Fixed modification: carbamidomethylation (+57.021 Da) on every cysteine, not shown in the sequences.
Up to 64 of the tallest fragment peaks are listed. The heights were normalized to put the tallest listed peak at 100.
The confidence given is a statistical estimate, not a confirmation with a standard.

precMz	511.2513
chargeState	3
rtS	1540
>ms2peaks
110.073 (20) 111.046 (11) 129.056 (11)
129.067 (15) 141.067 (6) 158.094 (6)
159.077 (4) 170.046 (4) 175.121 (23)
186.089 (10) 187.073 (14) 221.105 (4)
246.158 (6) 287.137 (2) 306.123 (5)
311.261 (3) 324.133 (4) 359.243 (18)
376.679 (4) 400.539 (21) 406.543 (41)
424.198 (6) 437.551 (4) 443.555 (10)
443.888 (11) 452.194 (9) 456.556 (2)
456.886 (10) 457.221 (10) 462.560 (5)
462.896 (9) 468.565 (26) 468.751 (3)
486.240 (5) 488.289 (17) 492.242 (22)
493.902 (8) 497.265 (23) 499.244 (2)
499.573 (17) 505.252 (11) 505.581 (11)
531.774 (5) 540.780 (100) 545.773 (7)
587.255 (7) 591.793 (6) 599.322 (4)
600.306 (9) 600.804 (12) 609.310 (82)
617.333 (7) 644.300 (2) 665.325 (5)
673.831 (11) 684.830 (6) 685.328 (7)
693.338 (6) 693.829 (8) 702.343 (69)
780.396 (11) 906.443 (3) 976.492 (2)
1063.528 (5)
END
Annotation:
y1: 175.121
y2: 246.158
y3: 359.243
y4: 488.289
y5: 617.333
y6: 780.396
y7++: 468.751
y8++: 497.265
y9++: 540.780
y10++: 609.310
y11++: 673.831
y12++: 702.343
y12+++: 468.565
y13+++: 492.242
b2: 129.067
b3: 186.089
b5: 452.194
b8++: 376.679
b11++: 587.255
y5-H2O: 599.322
y5-NH3: 600.306
y8-NH3: 976.492
y9-NH3: 1063.528
y9-H2O++: 531.774
y11-NH3++: 665.325
y12-H2O++: 693.338
y12-NH3++: 693.829
a3: 158.094
a5: 424.198
precursor-H2O+++: 505.252
precursor-NH3+++: 505.581
internal-GE-CO: 159.077
internal-GE: 187.073
internal-GEH-H2O: 306.123
internal-GEH: 324.133
Imm-H: 110.073
Putative peptide: GAGEHSGRYEELAR (0.99)
Modifications: none | Chemical formula: C63H98N22O23 | Monoisotopic mass: 1530.7175 Da | Intensity explained: 71% | Taxon: Homo sapiens | Precursor neutral mass: 1530.732 Da

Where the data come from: The sample derives from Homo sapiens. Fragmentation = HCD.